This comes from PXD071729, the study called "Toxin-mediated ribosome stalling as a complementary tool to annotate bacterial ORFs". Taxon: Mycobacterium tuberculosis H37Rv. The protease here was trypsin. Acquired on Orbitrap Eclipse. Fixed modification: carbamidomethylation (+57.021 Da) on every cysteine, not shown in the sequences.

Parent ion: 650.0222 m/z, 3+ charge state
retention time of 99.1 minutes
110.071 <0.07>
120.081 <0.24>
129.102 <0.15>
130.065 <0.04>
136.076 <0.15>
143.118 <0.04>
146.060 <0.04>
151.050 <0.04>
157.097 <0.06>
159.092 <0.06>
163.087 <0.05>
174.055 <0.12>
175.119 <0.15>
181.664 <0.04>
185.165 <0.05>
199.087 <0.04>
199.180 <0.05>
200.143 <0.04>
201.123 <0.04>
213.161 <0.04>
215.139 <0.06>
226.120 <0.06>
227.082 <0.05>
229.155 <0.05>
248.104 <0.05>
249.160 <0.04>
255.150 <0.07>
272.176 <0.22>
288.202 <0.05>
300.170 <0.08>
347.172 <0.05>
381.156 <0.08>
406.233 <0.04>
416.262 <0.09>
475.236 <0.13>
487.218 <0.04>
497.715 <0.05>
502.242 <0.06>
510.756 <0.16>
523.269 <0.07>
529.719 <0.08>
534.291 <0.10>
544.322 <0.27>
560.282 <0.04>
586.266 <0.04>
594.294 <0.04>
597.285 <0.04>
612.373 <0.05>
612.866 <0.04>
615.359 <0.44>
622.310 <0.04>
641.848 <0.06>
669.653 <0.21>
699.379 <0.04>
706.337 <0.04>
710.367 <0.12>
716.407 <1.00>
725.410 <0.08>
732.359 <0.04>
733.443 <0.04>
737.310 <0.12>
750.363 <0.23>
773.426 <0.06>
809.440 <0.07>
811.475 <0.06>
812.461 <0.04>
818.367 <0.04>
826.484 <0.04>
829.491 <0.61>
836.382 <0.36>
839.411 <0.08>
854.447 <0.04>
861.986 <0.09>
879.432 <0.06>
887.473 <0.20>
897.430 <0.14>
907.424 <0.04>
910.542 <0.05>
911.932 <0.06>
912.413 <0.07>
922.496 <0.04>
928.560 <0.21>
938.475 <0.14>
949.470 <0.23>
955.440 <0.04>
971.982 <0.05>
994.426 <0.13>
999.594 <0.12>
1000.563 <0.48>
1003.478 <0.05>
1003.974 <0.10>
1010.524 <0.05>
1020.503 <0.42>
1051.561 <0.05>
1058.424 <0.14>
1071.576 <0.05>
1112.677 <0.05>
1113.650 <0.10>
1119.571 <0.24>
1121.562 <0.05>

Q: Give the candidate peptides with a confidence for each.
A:
1. DKDQSYVLAVLTAQQLR (confidence 98%)

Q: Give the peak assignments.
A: Y immonium = 136.076 | y1 = 175.119 | int VL-CO = 185.165 | int VL = 213.161 | int LT = 215.139 | b2-H2O = 226.120 | y2 = 288.202 | y3 = 416.262 | b8++ = 475.236 | b4 = 487.218 | b9-NH3++ = 502.242 | b9++ = 510.756 | y4 = 544.322 | b10++ = 560.282 | y5 = 615.359 | y6-NH3 = 699.379 | y6 = 716.407 | b6 = 737.310 | y7-H2O = 811.475 | y7-NH3 = 812.461 | b7-H2O = 818.367 | y7 = 829.491 | b7 = 836.382 | b16++ = 887.473 | y8-H2O = 910.542 | y8 = 928.560 | b8 = 949.470 | y9 = 999.594 | b9-NH3 = 1003.478 | b9 = 1020.503 | y10 = 1112.677 | b10 = 1119.571

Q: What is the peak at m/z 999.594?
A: The peak at m/z 999.594 comes from y9, that is, the last 9 residues (AVLTAQQLR), charge 1+.